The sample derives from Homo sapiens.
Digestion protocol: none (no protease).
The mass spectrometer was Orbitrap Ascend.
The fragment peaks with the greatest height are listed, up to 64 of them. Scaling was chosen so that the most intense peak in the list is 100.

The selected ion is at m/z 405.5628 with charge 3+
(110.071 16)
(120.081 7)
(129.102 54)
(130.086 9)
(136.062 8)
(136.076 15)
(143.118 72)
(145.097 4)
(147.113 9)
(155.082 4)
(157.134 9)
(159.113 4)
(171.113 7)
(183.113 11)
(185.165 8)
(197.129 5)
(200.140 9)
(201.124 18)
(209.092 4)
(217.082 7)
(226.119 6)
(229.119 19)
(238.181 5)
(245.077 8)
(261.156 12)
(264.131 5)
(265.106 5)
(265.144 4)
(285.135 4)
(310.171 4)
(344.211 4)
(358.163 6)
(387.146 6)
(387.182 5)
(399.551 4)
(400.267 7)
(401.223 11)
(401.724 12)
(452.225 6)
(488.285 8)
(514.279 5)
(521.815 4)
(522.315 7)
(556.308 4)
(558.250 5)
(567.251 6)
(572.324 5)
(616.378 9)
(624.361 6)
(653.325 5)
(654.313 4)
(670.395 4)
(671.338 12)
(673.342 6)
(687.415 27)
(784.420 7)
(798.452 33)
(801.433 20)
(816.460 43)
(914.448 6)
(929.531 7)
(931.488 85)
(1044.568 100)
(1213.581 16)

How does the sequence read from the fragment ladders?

The 3+ precursor at m/z 405.5628 corresponds to a neutral mass of 1213.667 Da.

y ions, from the C-terminus, starting at water plus a proton (19.018):
y1 147.113: +128.095 = K
y2 261.156: +114.043 = N
y4 488.285: +227.129 = a gap that may be A + R, or L/I + N, or Q + V (this step gives no order)
y5 616.378: +128.093 = K
y6 687.415: +71.037 = A
y7 816.460: +129.045 = E
y8 931.488: +115.028 = D
y9 1044.568: +113.080 = L/I
Step from the final y ion to the whole peptide (MH+): 170.11 = a gap that may be A + V, or G + L/I (this step gives no order)

These steps get as far as (170.11 Da)LDEAK(227.129 Da)NK, leaving the gaps open. I and L are not distinguished.

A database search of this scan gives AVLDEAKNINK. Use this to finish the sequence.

AV weighs 170.106, for the gap of 170.11.
NI weighs 227.127, for the gap of 227.129.
Calculated mass 1213.667 Da; observed 1213.667 Da.

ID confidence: high, 99%
Identified fragments: 1044.568 = y9; 931.488 = y8; 143.118 = a2; 129.102 = y1-18; 816.460 = y7; 798.452 = y7-18; 687.415 = y6; 229.119 = internal LD; 201.124 = internal LD-28; 261.156 = y2; 147.113 = y1; 200.140 = internal AK; 616.378 = y5; 130.086 = y1-17; 245.077 = internal DE; 488.285 = y4; 171.113 = b2; 217.082 = internal DE-28; 358.163 = internal LDE; 572.324 = y10(2+); 514.279 = y9-17(2+); 344.211 = y6(2+); 670.395 = y6-17